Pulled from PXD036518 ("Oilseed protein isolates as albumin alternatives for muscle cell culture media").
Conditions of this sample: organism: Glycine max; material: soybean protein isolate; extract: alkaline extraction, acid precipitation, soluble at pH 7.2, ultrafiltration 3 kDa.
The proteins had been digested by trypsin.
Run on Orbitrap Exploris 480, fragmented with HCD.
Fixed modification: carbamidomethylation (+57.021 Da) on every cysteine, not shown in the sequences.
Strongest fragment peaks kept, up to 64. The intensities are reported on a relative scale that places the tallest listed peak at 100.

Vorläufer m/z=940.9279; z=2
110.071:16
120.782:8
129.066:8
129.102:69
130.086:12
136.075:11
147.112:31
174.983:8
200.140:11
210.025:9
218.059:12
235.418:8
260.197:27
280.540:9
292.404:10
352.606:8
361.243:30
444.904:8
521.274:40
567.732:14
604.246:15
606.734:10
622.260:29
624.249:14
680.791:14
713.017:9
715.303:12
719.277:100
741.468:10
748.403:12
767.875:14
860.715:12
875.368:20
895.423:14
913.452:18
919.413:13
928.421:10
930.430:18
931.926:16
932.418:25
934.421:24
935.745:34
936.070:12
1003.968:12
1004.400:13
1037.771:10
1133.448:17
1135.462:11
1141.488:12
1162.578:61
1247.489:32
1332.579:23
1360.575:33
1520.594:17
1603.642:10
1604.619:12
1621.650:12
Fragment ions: 147.112 y1+; 260.197 y2+; 361.243 y3+; 521.274 y4+; 748.403 y6+; 1162.578 y10+; 767.875 y13++; 218.059 b2+; 604.246 b5+; 719.277 b6+; 875.368 b8+; 1004.400 b9+; 1133.448 b10+; 1247.489 b11+; 624.249 b11++; 1360.575 b12+; 680.791 b12++; 1520.594 b13+; 1621.650 b14+; 129.102 y1-H2O+; 130.086 y1-NH3+; 1603.642 b14-H2O+; 1604.619 b14-NH3+; 1332.579 a12+; 931.926 p-H2O++; 932.418 p-NH3++
Likeliest peptide: GCETRN[Deamidated]GVEENICTLK (0.98)
Molecular formula: C74H125N23O30S2; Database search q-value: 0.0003; Precursor neutral mass: 1879.841 Da; Residues the ladder does not order: G1-C2, T4-R5, G7-V8